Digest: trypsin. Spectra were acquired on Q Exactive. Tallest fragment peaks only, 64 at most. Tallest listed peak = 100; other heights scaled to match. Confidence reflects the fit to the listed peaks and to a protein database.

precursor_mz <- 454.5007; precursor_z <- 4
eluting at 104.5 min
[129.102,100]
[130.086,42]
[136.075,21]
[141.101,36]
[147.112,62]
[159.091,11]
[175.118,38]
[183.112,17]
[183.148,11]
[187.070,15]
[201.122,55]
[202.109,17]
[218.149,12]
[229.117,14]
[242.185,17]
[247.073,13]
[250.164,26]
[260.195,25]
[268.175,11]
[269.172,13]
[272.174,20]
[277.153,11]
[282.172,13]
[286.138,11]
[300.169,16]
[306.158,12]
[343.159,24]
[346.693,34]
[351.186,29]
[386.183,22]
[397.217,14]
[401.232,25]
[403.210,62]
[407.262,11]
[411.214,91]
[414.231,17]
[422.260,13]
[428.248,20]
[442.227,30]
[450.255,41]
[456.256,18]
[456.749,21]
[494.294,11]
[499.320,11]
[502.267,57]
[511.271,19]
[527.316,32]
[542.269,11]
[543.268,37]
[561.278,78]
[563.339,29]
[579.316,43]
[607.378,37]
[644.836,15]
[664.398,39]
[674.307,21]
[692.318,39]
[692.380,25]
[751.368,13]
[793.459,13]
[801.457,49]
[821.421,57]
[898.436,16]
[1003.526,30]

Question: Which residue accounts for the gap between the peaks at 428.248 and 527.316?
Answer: The distance between the peaks is 99.068, which fits the residue mass of valine (V), 99.068.

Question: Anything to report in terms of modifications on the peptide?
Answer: No, none to report.

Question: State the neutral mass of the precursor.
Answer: First m/z − 1.00728, then × 4: 1813.974 Da.

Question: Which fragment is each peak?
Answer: 147.112 -> y1 +K, 260.195 -> y2 +L, 407.262 -> y3 +F, 607.378 -> y5 +SL, 664.398 -> y6 +G, 801.457 -> y7 +H, 401.232 -> y7++, 579.316 -> y10++ +DLQ, 644.836 -> y11++ +M, 242.185 -> b2 +LK, 428.248 -> b4 +GE, 527.316 -> b5 +V, 129.102 -> y1-H2O, 130.086 -> y1-NH3, 456.256 -> y8-H2O++, 456.749 -> y8-NH3++, 141.101 -> b3-H2O++, 499.320 -> a5, 286.138 -> internal GEV, 414.231 -> internal KGEV

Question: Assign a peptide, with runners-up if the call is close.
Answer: LKGEVMDLQHGSLFLK
P(correct): 99%

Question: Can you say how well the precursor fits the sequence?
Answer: The m/z should be 454.5013 in theory, so the error is -1.3 ppm.

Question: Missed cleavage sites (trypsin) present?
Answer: Yes, 1: after K2.

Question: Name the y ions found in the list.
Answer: y1, y2, y3, y5, y6, y7, y10 and y11.